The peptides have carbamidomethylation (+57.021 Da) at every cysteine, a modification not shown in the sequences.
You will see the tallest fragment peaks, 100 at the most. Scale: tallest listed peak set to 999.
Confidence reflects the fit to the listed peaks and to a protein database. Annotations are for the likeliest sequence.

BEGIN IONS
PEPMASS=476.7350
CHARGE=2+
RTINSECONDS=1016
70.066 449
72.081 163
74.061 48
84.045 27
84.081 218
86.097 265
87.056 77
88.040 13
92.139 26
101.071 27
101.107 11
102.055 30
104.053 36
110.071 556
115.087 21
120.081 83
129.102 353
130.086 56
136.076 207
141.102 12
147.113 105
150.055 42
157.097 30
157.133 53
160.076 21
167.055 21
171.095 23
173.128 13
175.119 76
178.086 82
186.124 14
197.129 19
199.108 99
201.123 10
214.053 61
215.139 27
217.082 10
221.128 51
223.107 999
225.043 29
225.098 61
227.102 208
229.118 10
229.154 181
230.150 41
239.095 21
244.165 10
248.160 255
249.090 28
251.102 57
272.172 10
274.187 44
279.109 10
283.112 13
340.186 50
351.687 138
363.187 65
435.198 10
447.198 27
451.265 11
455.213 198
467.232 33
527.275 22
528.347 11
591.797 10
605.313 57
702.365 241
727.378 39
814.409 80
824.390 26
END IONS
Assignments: {"y1": 147.113, "y2": 248.160, "y3": 363.187, "y5": 605.313, "y6": 702.365, "y6(2+)": 351.687, "b2": 251.102, "y1-H2O": 129.102, "y1-NH3": 130.086, "y2-H2O": 230.150, "a2": 223.107, "int PE-CO": 199.108, "int ID-CO": 201.123, "int DT": 217.082, "int PE": 227.102, "int ID": 229.118, "int PEI": 340.186, "int PEID": 455.213, "Imm-P": 70.066, "Imm-T": 74.061, "Imm-E-H2O": 84.045, "Imm-K-NH3": 84.081, "Imm-L/I": 86.097, "Imm-D": 88.040, "Imm-K": 101.107, "Imm-E": 102.055, "Imm-Y": 136.076}
Candidate: SYPEIDTK
Assignment confidence: 0.99
PTMs: none | Molecular formula: C42H65N9O16 | Monoisotopic mass: 951.4549 Da | Precursor mass error: +0.5 ppm | Matched intensity: 66% | Bond coverage: 5 of 7 | Protein: Acyl-CoA thioester hydrolase, YbgC/YbaW family (RIL182_03092, C7GEY4) | Order not fixed by the main ion series: S1-Y2, E4-I5

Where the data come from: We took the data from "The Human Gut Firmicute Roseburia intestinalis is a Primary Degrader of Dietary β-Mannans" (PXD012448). The sample was obtained from Roseburia intestinalis L1-82. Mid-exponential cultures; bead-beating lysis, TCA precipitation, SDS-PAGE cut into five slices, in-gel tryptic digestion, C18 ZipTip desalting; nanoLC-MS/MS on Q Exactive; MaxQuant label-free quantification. Sample details: strain: L1-82; genome: PRJNA30005; medium: YCFA with 0.5% glucose; time: mid-exponential phase. Protease used: trypsin. Setup: Q Exactive, HCD.